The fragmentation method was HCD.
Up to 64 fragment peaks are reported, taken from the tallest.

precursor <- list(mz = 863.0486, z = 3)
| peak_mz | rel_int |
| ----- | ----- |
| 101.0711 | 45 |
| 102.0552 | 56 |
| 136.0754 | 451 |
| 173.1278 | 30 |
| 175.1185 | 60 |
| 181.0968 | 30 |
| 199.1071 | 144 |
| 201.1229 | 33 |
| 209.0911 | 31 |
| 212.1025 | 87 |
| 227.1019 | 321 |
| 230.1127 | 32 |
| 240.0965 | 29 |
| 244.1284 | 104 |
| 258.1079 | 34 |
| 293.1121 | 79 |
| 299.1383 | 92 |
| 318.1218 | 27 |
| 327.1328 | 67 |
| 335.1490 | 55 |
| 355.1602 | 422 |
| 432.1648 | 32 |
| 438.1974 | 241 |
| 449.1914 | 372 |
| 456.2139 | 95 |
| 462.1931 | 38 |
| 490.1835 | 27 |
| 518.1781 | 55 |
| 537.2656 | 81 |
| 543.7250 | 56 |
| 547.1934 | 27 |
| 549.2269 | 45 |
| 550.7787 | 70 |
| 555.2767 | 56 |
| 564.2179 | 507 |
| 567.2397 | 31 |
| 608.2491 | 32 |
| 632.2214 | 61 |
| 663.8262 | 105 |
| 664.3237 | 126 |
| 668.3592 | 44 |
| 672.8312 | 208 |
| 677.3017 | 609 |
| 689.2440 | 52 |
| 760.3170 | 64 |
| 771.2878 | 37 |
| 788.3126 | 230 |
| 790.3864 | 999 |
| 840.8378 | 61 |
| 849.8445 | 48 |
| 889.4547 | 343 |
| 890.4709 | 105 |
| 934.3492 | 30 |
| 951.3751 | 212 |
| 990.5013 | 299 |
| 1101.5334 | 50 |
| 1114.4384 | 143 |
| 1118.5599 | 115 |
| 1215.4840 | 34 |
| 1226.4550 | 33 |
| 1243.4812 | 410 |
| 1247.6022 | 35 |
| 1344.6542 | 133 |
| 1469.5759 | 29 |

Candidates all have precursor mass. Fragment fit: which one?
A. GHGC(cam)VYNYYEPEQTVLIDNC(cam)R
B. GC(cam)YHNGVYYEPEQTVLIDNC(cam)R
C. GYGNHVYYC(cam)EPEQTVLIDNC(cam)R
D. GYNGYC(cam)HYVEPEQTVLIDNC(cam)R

B.

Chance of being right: 99%
Fragment ions: y6 (790.3864); y5 (677.3017); y4 (564.2179); Y immonium (136.0754); internal PEQ (355.1602); b10 (1243.4812); y3 (449.1914); y7 (889.4547); internal EP (227.1019); y8 (990.5013); b7 (788.3126); b8 (951.3751); y11++ (672.8312); internal EP-CO (199.1071); b9 (1114.4384); y11 (1344.6542); y11-NH3++ (664.3237); y9 (1118.5599); y11-H2O++ (663.8262); internal YY-CO (299.1383); internal QT-H2O (212.1025); internal YE (293.1121); y9-H2O++ (550.7787); internal YY (327.1328); a7 (760.3170); b5 (632.2214); b14-H2O++ (840.8378); y1 (175.1185); E immonium (102.0552); internal PEQTV (555.2767); b4 (518.1781); y2 (335.1490); b6 (689.2440); y9-NH3 (1101.5334); b14++ (849.8445); Q immonium (101.0711); internal PEQTVL (668.3592); b7-NH3 (771.2878); y10 (1247.6022); a10 (1215.4840); internal EQ (258.1079); internal TV (201.1229); b10-NH3 (1226.4550); y3-NH3 (432.1648); internal QT (230.1127); internal EP-H2O (209.0911); internal TV-CO (173.1278); b8-NH3 (934.3492); internal EQ-H2O (240.0965); b12 (1469.5759); a4 (490.1835); y4-NH3 (547.1934); y2-NH3 (318.1218)